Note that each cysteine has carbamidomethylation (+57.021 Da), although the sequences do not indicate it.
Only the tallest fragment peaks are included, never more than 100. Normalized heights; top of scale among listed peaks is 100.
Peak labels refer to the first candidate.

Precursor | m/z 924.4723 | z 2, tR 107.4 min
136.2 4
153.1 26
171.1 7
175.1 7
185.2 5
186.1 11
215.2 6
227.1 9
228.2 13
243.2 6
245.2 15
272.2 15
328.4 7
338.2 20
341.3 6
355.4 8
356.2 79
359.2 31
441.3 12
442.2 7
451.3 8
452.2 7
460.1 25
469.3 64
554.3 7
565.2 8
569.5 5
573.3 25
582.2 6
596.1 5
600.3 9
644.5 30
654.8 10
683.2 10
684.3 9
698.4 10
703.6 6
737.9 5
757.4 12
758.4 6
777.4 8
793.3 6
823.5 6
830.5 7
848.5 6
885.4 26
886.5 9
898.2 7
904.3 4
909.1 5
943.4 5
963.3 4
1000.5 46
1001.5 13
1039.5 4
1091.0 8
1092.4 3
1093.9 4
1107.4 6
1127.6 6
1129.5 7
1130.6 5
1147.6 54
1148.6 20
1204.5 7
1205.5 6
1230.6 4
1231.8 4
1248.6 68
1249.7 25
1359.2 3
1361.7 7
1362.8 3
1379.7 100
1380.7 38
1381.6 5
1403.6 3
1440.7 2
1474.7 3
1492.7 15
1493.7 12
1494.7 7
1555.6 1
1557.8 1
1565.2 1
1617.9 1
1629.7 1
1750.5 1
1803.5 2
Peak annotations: b2-18 (153.1), b2 (171.1), y1 (175.1), b3 (228.2), y2 (272.2), b4-18 (338.2), y3-18 (341.3), b4 (356.2), y3 (359.2), a5 (441.3), b5-18 (451.3), y4 (460.1), b5 (469.3), y10-18^2 (565.2), y5 (573.3), b6-18 (582.2), b6 (600.3), y6 (644.5), b7-18 (683.2), y13-18^2 (737.9), y7 (757.4), y7 13C (758.4), b8 (848.5), y8 (885.4), y8 13C (886.5), b9 (963.3), y9 (1000.5), y9 13C (1001.5), y10-18 (1129.5), y10 (1147.6), y10 13C (1148.6), b11 (1204.5), b11 13C (1205.5), y11-18 (1230.6), y11-18 13C (1231.8), y11 (1248.6), y11 13C (1249.7), y12-18 (1361.7), y12-18 13C (1362.8), y12 (1379.7), y12 13C (1380.7), y13-18 (1474.7), y13 (1492.7), y13 13C (1493.7)
Shortlist:
- (ac)-AGGQIMTFDQLALTSPR | uncertain
Precursor neutral mass: 1846.930 Da

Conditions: The biological source of the sample is Danio rerio. Sample details: material: extracellular vesicles. Digestion: trypsin. Acquisition: HCD on LTQ Orbitrap. Fragment tolerance: 0.5 m/z.